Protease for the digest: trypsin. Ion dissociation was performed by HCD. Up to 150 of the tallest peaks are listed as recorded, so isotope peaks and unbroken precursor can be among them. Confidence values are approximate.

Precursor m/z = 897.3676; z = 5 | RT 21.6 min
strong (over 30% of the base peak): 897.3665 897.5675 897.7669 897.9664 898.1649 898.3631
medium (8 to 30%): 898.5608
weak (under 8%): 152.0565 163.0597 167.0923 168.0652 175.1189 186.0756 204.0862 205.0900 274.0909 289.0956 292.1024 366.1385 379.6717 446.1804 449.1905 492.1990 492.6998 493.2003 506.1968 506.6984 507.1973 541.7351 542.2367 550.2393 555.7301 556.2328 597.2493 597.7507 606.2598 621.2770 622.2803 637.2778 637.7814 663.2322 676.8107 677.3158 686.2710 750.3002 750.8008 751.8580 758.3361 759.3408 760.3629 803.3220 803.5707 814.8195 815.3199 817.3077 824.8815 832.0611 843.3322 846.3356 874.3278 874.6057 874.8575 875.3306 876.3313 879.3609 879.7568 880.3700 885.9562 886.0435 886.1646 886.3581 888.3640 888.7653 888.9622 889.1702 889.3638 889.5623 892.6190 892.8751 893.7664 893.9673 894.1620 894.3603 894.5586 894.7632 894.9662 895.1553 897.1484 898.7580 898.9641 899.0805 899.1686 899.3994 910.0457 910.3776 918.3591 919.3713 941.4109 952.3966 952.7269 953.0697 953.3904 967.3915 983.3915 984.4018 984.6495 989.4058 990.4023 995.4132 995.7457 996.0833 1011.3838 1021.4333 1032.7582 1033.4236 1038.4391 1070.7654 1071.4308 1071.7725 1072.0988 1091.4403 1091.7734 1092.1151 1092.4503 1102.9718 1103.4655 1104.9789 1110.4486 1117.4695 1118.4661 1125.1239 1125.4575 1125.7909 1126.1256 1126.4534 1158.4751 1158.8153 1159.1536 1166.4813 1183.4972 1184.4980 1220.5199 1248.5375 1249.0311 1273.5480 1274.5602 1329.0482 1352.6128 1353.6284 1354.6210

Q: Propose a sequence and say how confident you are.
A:
1) RC(+57.02)EC(+57.02)GPGGHVTC(+57.02)QEGAAC(+57.02)GPHEEC(+57.02)RLEDGVQAC(+57.02)HATGC(+57.02)GR: 99%

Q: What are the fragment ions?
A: {"175.1189": "y1", "289.0956": "internal C(+57.02)Q", "379.6717": "y7²⁺", "446.1804": "b3", "449.1905": "y4", "493.2003": "internal PHEE", "506.1968": "b9²⁺", "506.6984": "b9²⁺+i", "507.1973": "b9²⁺+2i", "550.2393": "y5", "555.7301": "b10²⁺", "556.2328": "b10²⁺+i", "597.2493": "b11-H2O²⁺", "597.7507": "b11-H2O²⁺+i", "606.2598": "b11²⁺", "621.2770": "y6", "622.2803": "y6+i", "637.2778": "y12²⁺", "637.7814": "y12²⁺+i", "663.2322": "b5", "686.2710": "b12²⁺", "750.3002": "b13²⁺", "750.8008": "y14-NH3²⁺", "758.3361": "y7", "759.3408": "y7+i", "803.3220": "b22³⁺", "814.8195": "b14²⁺", "815.3199": "b14²⁺+i", "817.3077": "b7", "843.3322": "b15²⁺", "846.3356": "b23³⁺", "874.3278": "b8", "875.3306": "b8+i", "876.3313": "b8+2i", "886.0435": "y23³⁺", "893.7664": "prec-H2O⁵⁺", "893.9673": "prec-NH3⁵⁺", "894.1620": "prec-NH3⁵⁺+i", "894.3603": "prec-NH3⁵⁺+2i", "894.5586": "prec-NH3⁵⁺+3i", "897.3665": "prec⁵⁺", "897.5675": "prec⁵⁺+i", "897.7669": "prec⁵⁺+2i", "897.9664": "prec⁵⁺+3i", "918.3591": "y8", "952.3966": "y26³⁺", "952.7269": "y26³⁺+i", "953.0697": "y26³⁺+2i", "983.3915": "a9", "989.4058": "y9", "990.4023": "y9+i", "995.4132": "y27³⁺", "995.7457": "y27³⁺+i", "996.0833": "y27³⁺+2i", "1011.3838": "b9", "1038.4391": "y18²⁺", "1070.7654": "b28³⁺", "1091.4403": "y29³⁺", "1091.7734": "y29³⁺+i", "1092.1151": "y29³⁺+2i", "1092.4503": "y29³⁺+3i", "1102.9718": "y19²⁺", "1103.4655": "y19²⁺+i", "1110.4486": "b10", "1117.4695": "y10", "1118.4661": "y10+i", "1125.1239": "y30³⁺", "1125.4575": "y30³⁺+i", "1125.7909": "y30³⁺+2i", "1126.1256": "y30³⁺+3i", "1248.5375": "y22²⁺", "1249.0311": "y22²⁺+i", "1273.5480": "y12", "1274.5602": "y12+i"}

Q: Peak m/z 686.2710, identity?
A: That peak, m/z 686.2710, is b12²⁺: the first 12 residues (RCECGPGGHVTC), charge 2+.